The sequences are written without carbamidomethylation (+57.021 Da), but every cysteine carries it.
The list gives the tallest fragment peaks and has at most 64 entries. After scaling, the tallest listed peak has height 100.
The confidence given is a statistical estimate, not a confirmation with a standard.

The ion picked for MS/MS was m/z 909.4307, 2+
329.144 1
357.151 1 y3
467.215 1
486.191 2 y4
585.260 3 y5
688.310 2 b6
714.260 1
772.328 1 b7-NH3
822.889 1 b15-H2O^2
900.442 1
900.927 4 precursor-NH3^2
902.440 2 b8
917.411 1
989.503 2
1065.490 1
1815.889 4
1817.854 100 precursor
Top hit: MRPSTDTITVMVENSH
Est. probability: 90%
Mods: none; Formula: C74H124N22O27S2; Calculated mass: 1816.8448 Da; Matched intensity: 89%; Backbone bonds with an ion: 5 of 15; Cleavage: one end was not made by the enzyme

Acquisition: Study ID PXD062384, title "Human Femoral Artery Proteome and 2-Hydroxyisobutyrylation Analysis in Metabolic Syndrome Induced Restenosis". Sample from Homo sapiens. Protease used: trypsin. MS/MS acquired on timsTOF Pro. The software merged each recognised isotope cluster into one peak at charge 1.